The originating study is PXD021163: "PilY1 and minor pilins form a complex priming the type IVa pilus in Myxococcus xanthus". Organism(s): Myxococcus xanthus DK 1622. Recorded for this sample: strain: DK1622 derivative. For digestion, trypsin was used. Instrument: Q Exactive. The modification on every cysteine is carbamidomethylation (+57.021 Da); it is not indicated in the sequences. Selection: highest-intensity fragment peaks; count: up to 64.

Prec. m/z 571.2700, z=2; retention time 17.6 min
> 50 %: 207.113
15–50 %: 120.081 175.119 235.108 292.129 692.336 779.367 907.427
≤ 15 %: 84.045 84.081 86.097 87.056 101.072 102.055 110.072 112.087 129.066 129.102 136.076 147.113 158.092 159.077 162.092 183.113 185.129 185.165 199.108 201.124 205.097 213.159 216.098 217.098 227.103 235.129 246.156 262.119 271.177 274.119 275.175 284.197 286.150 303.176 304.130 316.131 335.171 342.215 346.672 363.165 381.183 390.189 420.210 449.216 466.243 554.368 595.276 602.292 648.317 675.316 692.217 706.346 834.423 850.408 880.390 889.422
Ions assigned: [(175.119, "y1 +R"), (246.156, "y2 +A"), (303.176, "y3 +G"), (466.243, "y4 +Y"), (692.336, "y6 +PE"), (346.672, "y6++"), (779.367, "y7 +S"), (390.189, "y7++"), (850.408, "y8 +A"), (907.427, "y9 +G"), (235.108, "b2 +SF"), (292.129, "b3 +G"), (363.165, "b4 +A"), (158.092, "y1-NH3"), (286.150, "y3-NH3"), (449.216, "y4-NH3"), (675.316, "y6-NH3"), (381.183, "y7-H2O++"), (889.422, "y9-H2O"), (217.098, "b2-H2O"), (274.119, "b3-H2O"), (207.113, "a2"), (335.171, "a4"), (101.072, "GA-CO internal"), (129.066, "GA internal"), (159.077, "AS internal"), (199.108, "PE-CO internal"), (205.097, "FG internal"), (216.098, "GAS internal"), (227.103, "PE internal"), (84.045, "imm. E-H2O"), (102.055, "imm. E"), (112.087, "imm. R-NH3"), (120.081, "imm. F"), (136.076, "imm. Y")]
Rank 1: SFGASPEYGAR - firm, 99%
Elemental formula: C50H72N14O17 | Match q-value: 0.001 | Protein's organism: Myxococcus xanthus | Observed mass: 1140.525 Da | Peptide ends: one end was not made by the enzyme | Stretches of unproven order: S1-F2, P6-E7